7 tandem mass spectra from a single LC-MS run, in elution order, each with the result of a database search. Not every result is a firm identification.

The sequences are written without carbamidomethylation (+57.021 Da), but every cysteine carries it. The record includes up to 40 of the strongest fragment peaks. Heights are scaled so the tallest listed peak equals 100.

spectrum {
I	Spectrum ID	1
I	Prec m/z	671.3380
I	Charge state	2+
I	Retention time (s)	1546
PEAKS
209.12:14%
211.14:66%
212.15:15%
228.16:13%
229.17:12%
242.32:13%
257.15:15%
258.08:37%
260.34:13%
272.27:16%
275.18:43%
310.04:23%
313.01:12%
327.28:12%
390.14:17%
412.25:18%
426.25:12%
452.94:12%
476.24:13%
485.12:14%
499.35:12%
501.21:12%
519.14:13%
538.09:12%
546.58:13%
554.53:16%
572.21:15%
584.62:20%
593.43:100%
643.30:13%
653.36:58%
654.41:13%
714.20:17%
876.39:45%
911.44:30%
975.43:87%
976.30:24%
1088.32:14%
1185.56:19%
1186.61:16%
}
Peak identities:
ion	m/z
y2-H2O	257.15
y2	275.18
y3	390.14
y4-H2O	501.21
y4	519.14
y10 2+	593.43
y11 2+	643.30
y7	876.39
y8	975.43
y8 M+1	976.30
y10	1185.56
y10 M+1	1186.61
Putative peptide: GVPIVNNEEDQK - 0.99
Mods: none; Calculated monoisotopic mass: 1340.6572 Da; Intensity explained: 43%; Termini: one end was not made by the enzyme; Order not fixed by the main ion series: P3-I4, N6-E8, Q11-K12

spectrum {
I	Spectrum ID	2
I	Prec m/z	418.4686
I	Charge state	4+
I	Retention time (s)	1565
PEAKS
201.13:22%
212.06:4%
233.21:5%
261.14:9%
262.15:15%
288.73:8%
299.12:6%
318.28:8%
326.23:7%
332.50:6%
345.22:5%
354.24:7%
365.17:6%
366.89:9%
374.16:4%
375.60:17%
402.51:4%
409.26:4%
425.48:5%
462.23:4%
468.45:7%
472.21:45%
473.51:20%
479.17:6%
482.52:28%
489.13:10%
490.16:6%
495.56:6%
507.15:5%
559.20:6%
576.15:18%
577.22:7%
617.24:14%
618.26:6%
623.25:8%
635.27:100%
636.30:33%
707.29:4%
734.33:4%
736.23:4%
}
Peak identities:
ion	m/z
y2-NH3	261.14
y3	365.17
b7-H2O 2+	366.89
b7 2+	375.60
b8 2+	425.48
y4-NH3	462.23
y13 3+	472.21
b9-H2O 2+	473.51
y4	479.17
b9 2+	482.52
y5	576.15
y5 M+1	577.22
Putative peptide: KQIGVHSVNMPNSMK as its M+1 isotope - 0.95
Mods: none; Calculated monoisotopic mass: 1668.8440 Da; Intensity explained: 35%; Order not fixed by the main ion series: K1-Q2, I3-S7, S13-K15

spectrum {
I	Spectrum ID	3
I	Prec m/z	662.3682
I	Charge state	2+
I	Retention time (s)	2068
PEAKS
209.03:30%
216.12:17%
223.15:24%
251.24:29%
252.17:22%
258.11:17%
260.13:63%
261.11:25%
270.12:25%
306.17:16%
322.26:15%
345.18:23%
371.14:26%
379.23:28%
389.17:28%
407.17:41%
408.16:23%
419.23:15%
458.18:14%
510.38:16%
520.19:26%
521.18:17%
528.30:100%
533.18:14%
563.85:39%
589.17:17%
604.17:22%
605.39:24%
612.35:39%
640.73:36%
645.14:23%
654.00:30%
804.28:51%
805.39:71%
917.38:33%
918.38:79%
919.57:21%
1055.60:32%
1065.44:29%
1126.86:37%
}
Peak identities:
ion	m/z
y2	260.13
b3	270.12
y3-H2O	371.14
a4	379.23
y3 or b4-H2O	389.17
b4	407.17
b5	520.19
b6-H2O or b11 2+	589.17
y5	604.17
y7	804.28
y8	917.38
b9-NH3	918.38
b9-NH3 M+1	919.57
Putative peptide: TPAHLSLSQELK - 0.99
Mods: none; Calculated monoisotopic mass: 1322.7194 Da; Intensity explained: 37%; Termini: one end was not made by the enzyme; Order not fixed by the main ion series: T1-A3, S6-L7, S8-E10, L11-K12

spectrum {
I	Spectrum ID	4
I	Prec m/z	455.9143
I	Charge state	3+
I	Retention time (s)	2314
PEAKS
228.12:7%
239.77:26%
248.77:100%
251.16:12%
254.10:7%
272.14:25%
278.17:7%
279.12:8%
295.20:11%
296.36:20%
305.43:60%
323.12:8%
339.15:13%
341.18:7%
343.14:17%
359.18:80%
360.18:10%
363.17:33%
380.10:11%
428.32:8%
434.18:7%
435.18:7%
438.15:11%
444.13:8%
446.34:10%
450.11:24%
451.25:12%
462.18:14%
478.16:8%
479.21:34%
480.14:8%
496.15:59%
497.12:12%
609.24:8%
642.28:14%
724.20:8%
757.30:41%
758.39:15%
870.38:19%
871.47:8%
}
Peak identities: no assignments
Putative peptide: no peptide assigned

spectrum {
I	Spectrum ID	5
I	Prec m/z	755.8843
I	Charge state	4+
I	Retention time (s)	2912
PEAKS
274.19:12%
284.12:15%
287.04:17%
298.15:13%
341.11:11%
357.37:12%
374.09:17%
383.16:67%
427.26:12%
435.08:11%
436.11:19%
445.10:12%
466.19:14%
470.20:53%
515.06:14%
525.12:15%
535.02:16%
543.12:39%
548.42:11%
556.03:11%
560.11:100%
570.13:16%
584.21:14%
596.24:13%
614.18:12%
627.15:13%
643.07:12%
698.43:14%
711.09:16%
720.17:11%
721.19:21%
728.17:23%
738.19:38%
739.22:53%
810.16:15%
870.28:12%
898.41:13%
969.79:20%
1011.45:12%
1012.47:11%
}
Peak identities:
ion	m/z
b4-H2O	383.16
y3	435.08
y4	548.42
b10 2+	556.03
y6	810.16
b15 2+	870.28
b8	898.41
b9	1011.45
Putative peptide: VADDRDLLIVEENKQEALSAFDICQK as its M+1 isotope - 0.85
Mods: only the fixed ones; Calculated monoisotopic mass: 3018.4968 Da; Intensity explained: 18%; Order not fixed by the main ion series: V1-L8, E11-Q15, E16-A20, F21-D22, C24-K26

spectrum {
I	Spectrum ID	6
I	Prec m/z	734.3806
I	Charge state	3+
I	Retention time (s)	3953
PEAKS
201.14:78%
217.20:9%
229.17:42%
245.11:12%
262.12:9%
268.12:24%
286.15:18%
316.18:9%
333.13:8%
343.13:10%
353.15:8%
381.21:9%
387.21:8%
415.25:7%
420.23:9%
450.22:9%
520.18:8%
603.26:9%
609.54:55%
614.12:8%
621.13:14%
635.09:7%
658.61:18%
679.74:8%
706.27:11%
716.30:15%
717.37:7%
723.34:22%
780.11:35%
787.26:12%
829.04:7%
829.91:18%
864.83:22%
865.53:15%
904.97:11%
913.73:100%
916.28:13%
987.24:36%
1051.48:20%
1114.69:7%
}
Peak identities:
ion	m/z
a2	201.14
b2	229.17
y2-NH3	245.11
y2	262.12
y3-NH3	316.18
y3	333.13
y4	420.23
y13 3+	520.18
y16 3+	609.54
y17 3+	658.61
y11 2+	679.74
y12 2+	723.34
y13 2+	780.11
y7	787.26
y14 2+	829.91
y15 2+	864.83
y16 2+	913.73
y8	916.28
y17 2+	987.24
y9	1114.69
Putative peptide: DIFPAVLSLMK[Butyryl]EGYFSADK - 0.25

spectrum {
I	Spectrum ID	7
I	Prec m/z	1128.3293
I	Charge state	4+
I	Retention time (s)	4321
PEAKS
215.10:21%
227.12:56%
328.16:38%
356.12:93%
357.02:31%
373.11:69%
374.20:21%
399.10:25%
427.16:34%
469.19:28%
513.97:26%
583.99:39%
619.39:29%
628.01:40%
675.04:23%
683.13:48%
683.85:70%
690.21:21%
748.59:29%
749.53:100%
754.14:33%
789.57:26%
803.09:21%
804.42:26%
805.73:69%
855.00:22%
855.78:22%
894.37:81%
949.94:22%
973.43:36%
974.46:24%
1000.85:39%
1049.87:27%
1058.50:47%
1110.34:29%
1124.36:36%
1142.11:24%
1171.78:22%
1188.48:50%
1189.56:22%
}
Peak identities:
ion	m/z
y3	373.11
y3 M+1	374.20
b10 2+	583.99
b11 2+	619.39
y6	690.21
y14 2+	804.42
b14 2+	805.73
y15 2+	855.00
y9	973.43
y9 M+1	974.46
b17 2+ or b26 3+	1000.85
y10	1110.34
b20 2+	1171.78
Putative peptide: KETIREPQALAQMIENFDINIM[Oxidation]QATPTLWHALVTSEPEK as its M+1 isotope - 0.60; or KETIREPQALAQ[Deamidated]MIENFDINIM[Oxidation]QATPTLWHALVTSEPEK - 0.15; or KETIREPQALAQMIEN[Deamidated]FDINIM[Oxidation]QATPTLWHALVTSEPEK - 0.05
Deamidation and a 13C precursor both add about 1 Da.

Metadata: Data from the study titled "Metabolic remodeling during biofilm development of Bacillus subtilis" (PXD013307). The biological source of the sample is Bacillus subtilis subsp. subtilis NCIB 3610 = ATCC 6051 = DSM 10. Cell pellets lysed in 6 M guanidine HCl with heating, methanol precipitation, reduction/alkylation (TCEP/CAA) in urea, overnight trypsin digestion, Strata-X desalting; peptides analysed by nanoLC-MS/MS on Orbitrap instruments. Conditions of this sample: strain: NCIB 3610; material: pellicle biofilm cells; time: 32 h. Proteins were proteolysed with trypsin. Fragmentation type: HCD. Fragments were measured at unit resolution, so match them within 0.5 m/z.